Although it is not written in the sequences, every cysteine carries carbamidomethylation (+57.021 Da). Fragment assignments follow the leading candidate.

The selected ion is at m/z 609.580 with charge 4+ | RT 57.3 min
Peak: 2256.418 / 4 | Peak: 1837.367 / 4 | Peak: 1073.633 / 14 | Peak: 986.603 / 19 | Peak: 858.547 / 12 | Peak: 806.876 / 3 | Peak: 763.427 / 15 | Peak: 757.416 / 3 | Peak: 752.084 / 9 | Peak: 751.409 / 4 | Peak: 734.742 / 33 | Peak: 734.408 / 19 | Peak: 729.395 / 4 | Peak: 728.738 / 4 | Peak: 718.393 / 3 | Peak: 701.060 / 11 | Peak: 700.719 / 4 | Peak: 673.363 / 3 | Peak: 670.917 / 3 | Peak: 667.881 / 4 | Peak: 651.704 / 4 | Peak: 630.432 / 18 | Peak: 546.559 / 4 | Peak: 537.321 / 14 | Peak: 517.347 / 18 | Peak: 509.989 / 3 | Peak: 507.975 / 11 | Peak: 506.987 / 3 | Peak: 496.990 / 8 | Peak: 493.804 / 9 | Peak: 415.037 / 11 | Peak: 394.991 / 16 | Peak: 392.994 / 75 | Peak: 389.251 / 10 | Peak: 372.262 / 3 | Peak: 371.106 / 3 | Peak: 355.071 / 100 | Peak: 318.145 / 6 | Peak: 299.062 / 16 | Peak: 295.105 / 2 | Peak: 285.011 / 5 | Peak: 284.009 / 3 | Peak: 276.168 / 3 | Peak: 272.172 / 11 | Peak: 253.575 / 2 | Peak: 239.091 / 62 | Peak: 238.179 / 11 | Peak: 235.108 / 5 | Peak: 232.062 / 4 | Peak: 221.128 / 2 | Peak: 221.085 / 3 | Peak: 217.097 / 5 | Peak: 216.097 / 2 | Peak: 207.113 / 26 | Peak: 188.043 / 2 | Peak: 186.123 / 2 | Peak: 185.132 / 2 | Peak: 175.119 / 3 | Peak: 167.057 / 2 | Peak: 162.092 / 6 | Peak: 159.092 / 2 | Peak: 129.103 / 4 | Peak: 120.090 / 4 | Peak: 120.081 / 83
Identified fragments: 175.119 = y1+ +R; 276.168 = y2+ +T; 389.251 = y3+ +L; 517.347 = y4+ +K; 630.432 = y5+ +L; 372.262 = y6++ +L; 858.547 = y7+ +D; 986.603 = y9+ +GA; 493.804 = y9++; 1073.633 = y10+ +S; 537.321 = y10++; 667.881 = y12++ +NF; 718.393 = y13++ +T; 651.704 = y17+++; 700.719 = y18+++ +F; 734.408 = y19+++ +T; 763.427 = y20+++ +S; 235.108 = b2+ +FS; 186.123 = y3-H2O++; 217.097 = b2-H2O+; 318.145 = b3-H2O+; 207.113 = a2+; 216.097 = internal SGA; 120.081 = imm F; 734.742 = y19+++ M+1
Possible identities: {"FSTFTRLFTNFSGADLLKLTR": "fairly high"}
PTMs: none | Elemental formula: C113H175N29O31 | Matched intensity: 44% | Cleavages seen: 15 of 20 | Organism: Homo sapiens

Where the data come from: Material from Homo sapiens was analysed. Proteolytic enzyme: trypsin. How were the ions fragmented? By HCD.